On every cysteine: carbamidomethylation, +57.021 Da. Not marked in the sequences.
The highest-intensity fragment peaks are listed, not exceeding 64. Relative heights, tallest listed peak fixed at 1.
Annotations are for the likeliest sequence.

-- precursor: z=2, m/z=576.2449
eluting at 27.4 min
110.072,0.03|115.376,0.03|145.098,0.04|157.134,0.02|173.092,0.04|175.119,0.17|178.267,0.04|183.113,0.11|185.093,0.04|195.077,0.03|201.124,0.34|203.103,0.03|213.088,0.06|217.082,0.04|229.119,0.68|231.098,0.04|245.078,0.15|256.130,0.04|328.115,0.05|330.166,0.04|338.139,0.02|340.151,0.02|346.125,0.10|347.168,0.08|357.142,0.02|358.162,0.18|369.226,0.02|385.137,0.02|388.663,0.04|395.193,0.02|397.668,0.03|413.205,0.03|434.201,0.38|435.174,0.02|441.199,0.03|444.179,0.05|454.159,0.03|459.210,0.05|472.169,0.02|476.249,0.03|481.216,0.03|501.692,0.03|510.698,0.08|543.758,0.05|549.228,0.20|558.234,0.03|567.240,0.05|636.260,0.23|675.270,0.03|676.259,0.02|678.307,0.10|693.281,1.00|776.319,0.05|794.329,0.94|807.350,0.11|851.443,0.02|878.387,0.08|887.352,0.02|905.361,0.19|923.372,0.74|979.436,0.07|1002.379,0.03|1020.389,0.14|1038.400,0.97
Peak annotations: 175.119 -> y1 | 347.168 -> y3 | 434.201 -> y4 | 549.228 -> y5 | 636.260 -> y6 | 693.281 -> y7 | 794.329 -> y8 | 397.668 -> y8^2 | 923.372 -> y9 | 1038.400 -> y10 | 229.119 -> b2 | 358.162 -> b3 | 459.210 -> b4 | 675.270 -> y7-18 | 676.259 -> y7-17 | 338.139 -> y7-18^2 | 776.319 -> y8-18 | 388.663 -> y8-18^2 | 905.361 -> y9-18 | 1020.389 -> y10-18 | 510.698 -> y10-18^2 | 340.151 -> b3-18 | 441.199 -> b4-18 | 201.124 -> a2 | 330.166 -> a3 | 567.240 -> parent-18^2 | 203.103 -> internal ET-28 | 213.088 -> internal ET-18 | 217.082 -> internal DE-28 | 231.098 -> internal ET | 245.078 -> internal DE | 328.115 -> internal DET-18 | 346.125 -> internal DET
Proposed peptide: IDETGSDSGDR - confident
Modified residues: none; Formula: C43H70N14O23; Calculated mass: 1150.4738 Da; Precursor error: +1.2 ppm; Matched intensity: 85%; Backbone bonds with an ion: 9 of 10; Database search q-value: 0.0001; From protein: HTH cro/C1-type domain-containing protein (RHE_PD00235, Q8KLC3)
Likely interfering peptide: ATTAESDTAER, charge 2, m/z 576.26; its peaks: 173.092 -> b2 | 476.249 -> y4 | 678.307 -> y6 | 807.350 -> y7 | 878.387 -> y8 | 979.436 -> y9

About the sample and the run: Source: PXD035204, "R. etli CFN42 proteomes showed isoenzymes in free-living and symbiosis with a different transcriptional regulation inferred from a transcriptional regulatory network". This sample is of Rhizobium etli CFN 42 origin. Sample conditions: strain: CFN42; material: free-living cells; setting: free-living culture; time: 6 h growth; medium: minimal medium with ammonium chloride and succinate. The proteins were cleaved with trypsin. For these measurements the instrument was LTQ and fragmentation was done by HCD.